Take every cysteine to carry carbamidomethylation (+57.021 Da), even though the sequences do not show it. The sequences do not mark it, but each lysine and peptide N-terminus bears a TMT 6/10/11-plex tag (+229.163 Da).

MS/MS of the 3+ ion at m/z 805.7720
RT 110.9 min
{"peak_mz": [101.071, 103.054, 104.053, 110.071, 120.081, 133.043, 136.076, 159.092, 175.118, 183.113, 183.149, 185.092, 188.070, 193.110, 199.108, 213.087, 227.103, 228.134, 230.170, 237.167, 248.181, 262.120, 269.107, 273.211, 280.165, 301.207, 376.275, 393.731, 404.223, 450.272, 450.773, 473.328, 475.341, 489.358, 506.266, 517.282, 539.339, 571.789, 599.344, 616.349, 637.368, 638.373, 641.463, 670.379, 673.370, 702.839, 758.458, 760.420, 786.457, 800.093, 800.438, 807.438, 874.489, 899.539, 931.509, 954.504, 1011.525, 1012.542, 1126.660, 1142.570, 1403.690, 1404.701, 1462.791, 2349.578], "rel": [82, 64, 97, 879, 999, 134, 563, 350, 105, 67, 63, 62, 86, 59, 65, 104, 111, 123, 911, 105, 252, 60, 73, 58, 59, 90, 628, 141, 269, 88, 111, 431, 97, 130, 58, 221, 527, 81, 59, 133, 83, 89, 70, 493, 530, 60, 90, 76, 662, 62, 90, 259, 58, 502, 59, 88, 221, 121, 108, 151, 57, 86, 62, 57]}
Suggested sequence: ASEVGLLLNFMGFHMYK 99%
PTMs: only the fixed ones | Chemical formula: C107[13C]8H177N23[15N]2O27S2 | Calculated mass: 2414.2896 Da | Explained intensity: 71% | Neutral mass: 2414.294 Da | Order not shown by the fragments: S2-E3
Identified fragments: y1 = 376.275, y2 = 539.339, y3 = 670.379, y4 = 807.438, y4++ = 404.223, y5 = 954.504, y6 = 1011.525, y6++ = 506.266, y7 = 1142.570, y7++ = 571.789, y9 = 1403.690, b1 = 301.207, b3 = 517.282, b4 = 616.349, b5 = 673.370, b6 = 786.457, b7 = 899.539, b9 = 1126.660, a1 = 273.211, a6 = 758.458, p-NH3+++ = 800.093, int. LN = 228.134, int. NF = 262.120, int. HM = 269.107, imm M = 104.053, imm H = 110.071, imm F = 120.081, imm Y = 136.076, intact tag = 230.170, y9 13C = 1404.701

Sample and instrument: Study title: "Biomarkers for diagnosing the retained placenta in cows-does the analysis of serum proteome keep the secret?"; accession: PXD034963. Biological source: Bos taurus. Sample details: material: serum; time: 12-24 h after calving; mixed groups: retained placenta and physiologic puerperium samples plus pooled internal standard. The peptides come from proteins digested with trypsin. Tandem mass spectra were obtained on Q Exactive.